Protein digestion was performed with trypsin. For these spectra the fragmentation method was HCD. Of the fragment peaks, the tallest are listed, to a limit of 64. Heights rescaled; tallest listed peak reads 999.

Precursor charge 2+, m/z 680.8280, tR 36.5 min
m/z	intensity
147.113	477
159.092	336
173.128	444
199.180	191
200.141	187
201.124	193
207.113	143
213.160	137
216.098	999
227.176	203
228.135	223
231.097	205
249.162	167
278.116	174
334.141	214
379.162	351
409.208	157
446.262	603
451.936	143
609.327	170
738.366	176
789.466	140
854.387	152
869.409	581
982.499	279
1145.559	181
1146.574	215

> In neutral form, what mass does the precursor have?
Evaluating 2 × (m/z − 1.00728) gives 1359.641 Da.

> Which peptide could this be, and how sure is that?
TNYIMESLFDK, very high

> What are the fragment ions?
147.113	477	y1
159.092	336	n/a
173.128	444	internal SL-CO
199.180	191	n/a
200.141	187	n/a
201.124	193	internal SL
207.113	143	n/a
213.160	137	n/a
216.098	999	b2
227.176	203	n/a
228.135	223	n/a
231.097	205	n/a
249.162	167	n/a
278.116	174	internal NY
334.141	214	n/a
379.162	351	b3
409.208	157	y3
446.262	603	n/a
451.936	143	n/a
609.327	170	y5
738.366	176	y6
789.466	140	n/a
854.387	152	n/a
869.409	581	y7
982.499	279	y8
1145.559	181	y9
1146.574	215	n/a

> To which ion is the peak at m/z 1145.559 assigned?
At m/z 1145.559 the ion is y9, which denotes the last 9 residues (YIMESLFDK), charge 1+.